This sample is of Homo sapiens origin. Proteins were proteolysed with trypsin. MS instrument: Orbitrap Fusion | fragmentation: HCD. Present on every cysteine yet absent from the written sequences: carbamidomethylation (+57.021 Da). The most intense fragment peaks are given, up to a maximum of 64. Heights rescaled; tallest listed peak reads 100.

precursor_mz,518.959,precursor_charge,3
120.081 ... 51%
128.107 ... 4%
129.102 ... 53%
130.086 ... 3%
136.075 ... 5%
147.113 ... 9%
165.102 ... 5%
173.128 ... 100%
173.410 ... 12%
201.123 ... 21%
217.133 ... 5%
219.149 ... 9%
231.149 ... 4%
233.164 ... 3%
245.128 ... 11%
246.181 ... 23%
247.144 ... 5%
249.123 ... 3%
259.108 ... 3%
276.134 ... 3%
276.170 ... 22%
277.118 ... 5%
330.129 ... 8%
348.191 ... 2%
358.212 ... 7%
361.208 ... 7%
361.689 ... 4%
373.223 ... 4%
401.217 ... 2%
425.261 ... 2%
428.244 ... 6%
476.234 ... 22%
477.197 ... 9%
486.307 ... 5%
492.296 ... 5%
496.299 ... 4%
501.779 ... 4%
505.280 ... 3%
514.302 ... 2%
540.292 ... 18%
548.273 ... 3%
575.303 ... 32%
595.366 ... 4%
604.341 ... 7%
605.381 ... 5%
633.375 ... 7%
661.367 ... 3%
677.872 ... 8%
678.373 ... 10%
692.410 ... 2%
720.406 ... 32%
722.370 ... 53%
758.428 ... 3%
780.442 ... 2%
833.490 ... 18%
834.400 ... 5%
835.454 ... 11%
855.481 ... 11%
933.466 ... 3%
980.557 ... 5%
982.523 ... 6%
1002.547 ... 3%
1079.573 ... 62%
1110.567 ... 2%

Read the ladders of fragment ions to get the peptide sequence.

The 3+ precursor ion, m/z 518.959, has neutral mass 1553.855 Da.

y series, reading in from the C-terminus, initial value water plus a proton (19.018):
y1 147.113: +128.095 = K
y2 246.181: +99.068 = V
y3 361.208: +115.027 = D
y4 476.234: +115.026 = D
y5 575.303: +99.069 = V
y6 722.370: +147.067 = F
y7 835.454: +113.084 = L/I
y8 982.523: +147.069 = F
y9 1079.573: +97.050 = P
Mass difference, last y ion to MH+: 475.29 = a gap (residues unknown)

b-ion ladder, read starting at the N-terminus, from a single proton (1.007):
b2 201.123: +200.116 = a gap, perhaps L/I + S, or T + V
b3 348.191: +147.068 = F
b? 720.406: +372.215 = a gap (residues unknown)
b? 833.490: +113.084 = L/I
b? 980.557: +147.067 = F

b 348.191 plus y 1079.573 differs from the neutral mass plus two protons by 128.11 = K

Partial sequence: <200.116>FKPFLFVDDVK. L is written for L/I.

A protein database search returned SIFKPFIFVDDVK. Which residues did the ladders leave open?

200.116 Da is SI, whose residues add up to 200.116.
The whole peptide comes to 1553.849 Da, against 1553.855 measured.

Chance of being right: 99%
What each peak is:
y1: 147.113
y2: 246.181
y3: 361.208
y4: 476.234
y5: 575.303
y6: 722.370
y6++: 361.689
y7: 835.454
y8: 982.523
y9: 1079.573
y9++: 540.292
y10++: 604.341
y11++: 677.872
b2: 201.123
b3: 348.191
b6: 720.406
b7: 833.490
b8: 980.557
y1-H2O: 129.102
y1-NH3: 130.086
a2: 173.128
a6: 692.410
PF-CO internal: 217.133
FV-CO internal: 219.149
PF internal: 245.128
FV internal: 247.144
FK internal: 276.170
VDD internal: 330.129
PFI internal: 358.212
FKP internal: 373.223
FVDD internal: 477.197
IFKP internal: 486.307
PFIF internal: 505.280
F immonium: 120.081
y11++ M+1: 678.373